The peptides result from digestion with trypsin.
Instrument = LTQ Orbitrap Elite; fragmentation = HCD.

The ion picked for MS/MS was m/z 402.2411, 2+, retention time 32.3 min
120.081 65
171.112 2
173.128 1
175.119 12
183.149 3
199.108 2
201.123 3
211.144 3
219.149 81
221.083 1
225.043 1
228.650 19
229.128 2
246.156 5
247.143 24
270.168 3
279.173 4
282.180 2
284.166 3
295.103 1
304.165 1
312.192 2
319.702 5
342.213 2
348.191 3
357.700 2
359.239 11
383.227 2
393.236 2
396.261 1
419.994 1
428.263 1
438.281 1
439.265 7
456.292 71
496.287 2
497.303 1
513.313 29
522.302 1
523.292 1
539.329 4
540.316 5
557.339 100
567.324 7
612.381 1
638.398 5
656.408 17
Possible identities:
1. FVTPLAR - very high, 99%
PTMs: none
Molecular formula: C38H62N10O9
Precursor mass error: -3.1 ppm
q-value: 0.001
Precursor neutral mass: 802.468 Da
Order not fixed by the main ion series: none
Explained peaks: imm F (120.08); TP-CO internal (171.11); VT-CO internal (173.13); y1 (175.12); PL-CO internal (183.15); TP internal (199.11); VT internal (201.12); PL internal (211.14); a2 (219.15); y4++ (228.65); y2-NH3 (229.13); y2 (246.16); b2 (247.14); y5-H2O++ (270.17); y5++ (279.17); PLA internal (282.18); TPL internal (312.19); y6-H2O++ (319.70); y3-NH3 (342.21); b3 (348.19); y3 (359.24); TPLA internal (383.23); precursor-H2O++ (393.24); y4-H2O (438.28); y4-NH3 (439.27); y4 (456.29); y5-H2O (539.33); b5-H2O (540.32); y5 (557.34); y6-H2O (638.40); y6 (656.41)